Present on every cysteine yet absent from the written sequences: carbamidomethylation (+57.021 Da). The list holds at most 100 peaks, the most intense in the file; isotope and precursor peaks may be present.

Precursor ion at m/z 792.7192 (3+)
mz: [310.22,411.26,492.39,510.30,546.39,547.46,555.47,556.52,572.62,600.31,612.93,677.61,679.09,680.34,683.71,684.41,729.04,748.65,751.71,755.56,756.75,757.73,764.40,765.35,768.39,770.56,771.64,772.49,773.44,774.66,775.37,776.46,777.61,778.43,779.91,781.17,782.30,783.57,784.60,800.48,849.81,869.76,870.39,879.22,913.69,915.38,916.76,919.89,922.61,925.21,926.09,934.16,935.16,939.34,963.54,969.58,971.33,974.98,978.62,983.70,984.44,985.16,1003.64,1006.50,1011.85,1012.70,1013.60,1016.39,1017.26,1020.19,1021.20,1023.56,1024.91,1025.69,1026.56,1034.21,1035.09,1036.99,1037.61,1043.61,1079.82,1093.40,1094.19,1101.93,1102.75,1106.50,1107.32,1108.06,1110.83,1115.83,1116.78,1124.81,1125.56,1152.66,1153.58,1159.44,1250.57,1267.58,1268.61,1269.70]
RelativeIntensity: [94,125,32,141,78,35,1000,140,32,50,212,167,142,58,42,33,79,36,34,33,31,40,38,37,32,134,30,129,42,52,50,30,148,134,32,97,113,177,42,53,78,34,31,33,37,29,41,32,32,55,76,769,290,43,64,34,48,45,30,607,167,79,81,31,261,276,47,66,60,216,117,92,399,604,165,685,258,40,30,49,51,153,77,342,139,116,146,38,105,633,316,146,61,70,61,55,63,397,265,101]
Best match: RFVFENTEEDGIRGSEVTYK (99%)
Calculated monoisotopic mass: 2375.1394 Da
Error: -1.5 ppm
Cleavages seen: 9 of 19
Protein match: LysM domain-containing protein (Tb05.45E22.300, Q57Z45)
Protein's organism: Trypanosoma brucei
Stretches of unproven order: V3-E8, G11-E16
Ion assignments:
310.22: y2
411.26: y3
510.30: y4
555.47: y10(2+)
612.93: y11(2+)
677.61: y12(2+)
775.37: b6-H2O
783.57: y7 or y14-H2O(2+)
934.16: b16(2+)
983.70: b17(2+)
1006.50: b8-NH3
1023.56: b8
1024.91: b18-H2O(2+)
1034.21: b18(2+)
1036.99: y18(2+)
1106.50: b19-H2O(2+)
1110.83: y19(2+)
1115.83: b19(2+)
1152.66: b9
1153.58: b9 iso1
1267.58: b10
1268.61: b10 iso1

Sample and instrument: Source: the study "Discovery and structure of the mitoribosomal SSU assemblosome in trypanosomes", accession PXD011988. The sample is from Trypanosoma brucei brucei TREU927. Recorded for this sample: strain: TREU927; material: affinity-purified mitoribosomal small subunit assembly intermediate. Proteins were proteolysed with trypsin. Note that the instrument was LTQ Orbitrap Elite. Fragment tolerance: 0.5 m/z.